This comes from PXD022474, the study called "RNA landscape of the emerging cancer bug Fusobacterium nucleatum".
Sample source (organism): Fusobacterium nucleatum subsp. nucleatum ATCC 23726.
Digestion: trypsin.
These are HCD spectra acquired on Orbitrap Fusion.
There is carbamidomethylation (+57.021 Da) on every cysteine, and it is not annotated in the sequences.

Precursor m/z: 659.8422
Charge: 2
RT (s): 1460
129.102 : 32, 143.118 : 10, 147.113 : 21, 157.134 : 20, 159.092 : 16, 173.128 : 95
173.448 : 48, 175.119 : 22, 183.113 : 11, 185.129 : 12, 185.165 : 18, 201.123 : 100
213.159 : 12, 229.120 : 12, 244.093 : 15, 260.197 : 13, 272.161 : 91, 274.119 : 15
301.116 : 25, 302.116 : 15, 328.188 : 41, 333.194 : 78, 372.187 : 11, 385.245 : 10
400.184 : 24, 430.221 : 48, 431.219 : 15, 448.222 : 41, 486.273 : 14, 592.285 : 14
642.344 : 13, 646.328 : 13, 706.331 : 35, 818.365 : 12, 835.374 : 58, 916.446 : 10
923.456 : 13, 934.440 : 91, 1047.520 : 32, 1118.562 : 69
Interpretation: TVAIVENGSW[+15.9949]AR [0.70]
Fragment matches: 157.134 AI-CO internal | 159.092 immonium W | 173.128 a2+ | 175.119 y1+ | 183.113 b2-H2O+ | 185.129 AI internal | 185.165 IV-CO internal | 201.123 b2+ | 213.159 IV internal | 229.120 VE internal | 244.093 EN internal | 272.161 b3+ | 274.119 W[+15.9949]A internal | 301.116 ENG internal | 385.245 b4+ | 400.184 VENG internal | 430.221 y3-H2O+ | 592.285 y5+ | 706.331 y6+ | 835.374 y7+ | 934.440 y8+ | 1047.520 y9+ | 1118.562 y10+